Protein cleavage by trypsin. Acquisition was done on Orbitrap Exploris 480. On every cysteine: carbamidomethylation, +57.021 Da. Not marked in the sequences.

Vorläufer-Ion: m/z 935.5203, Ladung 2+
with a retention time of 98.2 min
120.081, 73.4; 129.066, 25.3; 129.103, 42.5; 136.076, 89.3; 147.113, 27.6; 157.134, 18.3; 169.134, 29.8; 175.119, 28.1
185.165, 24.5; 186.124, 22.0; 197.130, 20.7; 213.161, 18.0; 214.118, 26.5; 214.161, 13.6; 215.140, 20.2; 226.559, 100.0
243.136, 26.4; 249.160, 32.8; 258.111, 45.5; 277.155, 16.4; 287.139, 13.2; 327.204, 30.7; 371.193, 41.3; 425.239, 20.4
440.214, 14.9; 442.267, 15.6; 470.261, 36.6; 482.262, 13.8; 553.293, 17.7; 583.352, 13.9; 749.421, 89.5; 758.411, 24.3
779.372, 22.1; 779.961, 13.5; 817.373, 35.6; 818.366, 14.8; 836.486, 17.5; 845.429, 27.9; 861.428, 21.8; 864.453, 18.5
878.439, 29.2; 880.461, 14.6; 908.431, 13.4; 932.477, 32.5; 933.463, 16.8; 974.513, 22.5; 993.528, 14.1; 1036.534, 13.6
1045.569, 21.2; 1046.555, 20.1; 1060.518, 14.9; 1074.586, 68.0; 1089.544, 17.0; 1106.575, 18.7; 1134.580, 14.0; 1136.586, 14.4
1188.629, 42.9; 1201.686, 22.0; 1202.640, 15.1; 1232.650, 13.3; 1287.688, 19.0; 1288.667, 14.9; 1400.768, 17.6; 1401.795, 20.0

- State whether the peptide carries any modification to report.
  No modification to report.

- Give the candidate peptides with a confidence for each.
  GAELVLVNPLDPVASFTK
Probability correct: 0.99

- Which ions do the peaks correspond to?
  120.08 Imm-F | 129.07 b2+ | 129.10 y1-H2O+ | 147.11 y1+ | 258.11 b3+ | 327.20 internal LVN | 371.19 b4+ | 425.24 internal LDPV | 440.21 internal NPLD | 442.27 a5+ | 470.26 b5+ | 482.26 y4+ | 553.29 y5+ | 583.35 b6+ | 749.42 y7+ | 864.45 y8+ | 1074.59 y10+ | 1188.63 y11+ | 1287.69 y12+ | 1400.77 y13+

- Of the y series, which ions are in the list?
  y1, y4, y5, y7, y8, y10, y11, y12 and y13.

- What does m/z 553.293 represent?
  m/z 553.293 is assigned as y5+, that is, the last 5 residues (ASFTK), charge 1+.